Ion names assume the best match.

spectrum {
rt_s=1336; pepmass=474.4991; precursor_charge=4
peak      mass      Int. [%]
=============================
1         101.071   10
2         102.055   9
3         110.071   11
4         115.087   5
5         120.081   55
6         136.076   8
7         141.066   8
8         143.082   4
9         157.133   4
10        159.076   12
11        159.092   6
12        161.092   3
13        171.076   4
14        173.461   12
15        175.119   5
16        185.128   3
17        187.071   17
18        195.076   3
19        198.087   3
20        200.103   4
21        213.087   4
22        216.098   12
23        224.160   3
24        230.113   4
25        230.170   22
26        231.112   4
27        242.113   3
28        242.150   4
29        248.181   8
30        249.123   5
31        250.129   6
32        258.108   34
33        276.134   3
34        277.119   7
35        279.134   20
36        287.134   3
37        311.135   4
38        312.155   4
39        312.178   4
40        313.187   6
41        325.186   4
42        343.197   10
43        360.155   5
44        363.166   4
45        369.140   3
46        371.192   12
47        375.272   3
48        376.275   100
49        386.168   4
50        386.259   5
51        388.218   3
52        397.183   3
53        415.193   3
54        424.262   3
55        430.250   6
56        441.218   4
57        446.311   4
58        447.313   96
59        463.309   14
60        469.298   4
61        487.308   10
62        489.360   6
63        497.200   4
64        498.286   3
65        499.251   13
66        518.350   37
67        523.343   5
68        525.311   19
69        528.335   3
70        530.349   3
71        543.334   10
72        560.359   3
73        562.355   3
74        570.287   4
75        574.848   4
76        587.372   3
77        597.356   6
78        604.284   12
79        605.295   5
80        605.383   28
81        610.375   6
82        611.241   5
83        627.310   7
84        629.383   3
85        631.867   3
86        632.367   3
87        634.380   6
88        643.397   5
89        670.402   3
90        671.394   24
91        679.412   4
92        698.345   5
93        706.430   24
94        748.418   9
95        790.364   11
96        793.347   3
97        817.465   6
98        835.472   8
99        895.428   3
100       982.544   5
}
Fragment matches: y1 +K[+229.1629] (376.275) | y2 +A (447.313) | y2++ (224.160) | y3 +A (518.350) | y4 +S (605.383) | y5 +T (706.430) | y6 +E (835.472) | y7 +F (982.544) | b2 +AD (187.071) | b3 +A (258.108) | b4 +L (371.192) | b5 +Q (499.251) | b6 +A (570.287) | b7 +G (627.310) | b8 +A (698.345) | y4-H2O (587.372) | y6-H2O (817.465) | b10-H2O (895.428) | a2 (159.076) | a3 (230.113) | a4 (343.197) | internal-AA-CO (115.087) | internal-AA (143.082) | internal-AL-CO (157.133) | internal-AL (185.128) | internal-SQ-H2O (198.087) | internal-QA (200.103) | internal-SQ (216.098) | internal-LQ (242.150) | internal-FE-CO (249.123) | internal-QF (276.134) | internal-FE (277.119) | internal-ASQ (287.134) | internal-ALQ (313.187) | internal-SQF (363.166) | imm(Q) (101.071) | imm(E) (102.055) | imm(F) (120.081) | cleaved tag (230.170)
Best hit: ADALQAGASQFETSAAK[+229.1629] (prob. 0.99)
Molecular formula: C78[13C]4H132N21[15N]O29; Error: +2.0 ppm; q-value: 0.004; Precursor neutral mass: 1893.967 Da

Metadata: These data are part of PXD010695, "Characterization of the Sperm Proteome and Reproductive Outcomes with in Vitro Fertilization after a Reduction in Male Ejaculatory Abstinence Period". The specimen is from Homo sapiens. Digested with trypsin. Tandem mass spectra were obtained on Orbitrap Fusion by means of HCD fragmentation.